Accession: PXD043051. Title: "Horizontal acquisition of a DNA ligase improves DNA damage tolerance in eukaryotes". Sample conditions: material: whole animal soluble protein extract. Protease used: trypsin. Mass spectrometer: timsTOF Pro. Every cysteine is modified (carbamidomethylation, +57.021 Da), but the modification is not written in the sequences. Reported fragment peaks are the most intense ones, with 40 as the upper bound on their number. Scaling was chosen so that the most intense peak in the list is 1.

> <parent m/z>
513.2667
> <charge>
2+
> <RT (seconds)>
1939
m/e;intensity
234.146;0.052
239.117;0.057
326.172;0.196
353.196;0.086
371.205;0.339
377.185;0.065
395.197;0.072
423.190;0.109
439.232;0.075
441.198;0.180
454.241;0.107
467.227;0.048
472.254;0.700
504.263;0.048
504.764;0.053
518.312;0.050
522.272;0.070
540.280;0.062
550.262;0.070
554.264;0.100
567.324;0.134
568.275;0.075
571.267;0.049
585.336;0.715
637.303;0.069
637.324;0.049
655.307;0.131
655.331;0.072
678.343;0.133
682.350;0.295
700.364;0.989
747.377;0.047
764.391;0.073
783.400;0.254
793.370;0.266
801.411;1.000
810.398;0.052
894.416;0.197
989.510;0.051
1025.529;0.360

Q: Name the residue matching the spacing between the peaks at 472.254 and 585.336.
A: Taking the difference yields 113.082, in agreement with leucine or isoleucine (L/I), residue mass 113.084.

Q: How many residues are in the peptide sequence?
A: Peptide length = 9 residues.

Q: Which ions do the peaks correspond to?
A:
y2 +SK: 234.146
y3 +H: 371.205
y4 +T: 472.254
y5 +L: 585.336
y6 +D: 700.364
y7 +T: 801.411
b3 +(-17.03)-QIT: 326.172
b4 +D: 441.198
b6 +LT: 655.331
y3-H2O: 353.196
y4-H2O: 454.241
y5-H2O: 567.324
y6-H2O: 682.350
y7-H2O: 783.400
b4-H2O: 423.190
b6-H2O: 637.324
precursor-H2O++: 504.263
precursor: 1025.529
internal-TH: 239.117
internal-LTHS: 439.232
internal-DLTH: 467.227
precursor-H2O++ isotope: 504.764

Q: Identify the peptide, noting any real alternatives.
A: (-17.03)-QITDLTHSK
ID confidence: 0.99
Not ruled out: n/a

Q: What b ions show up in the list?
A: b3, b4 and b6.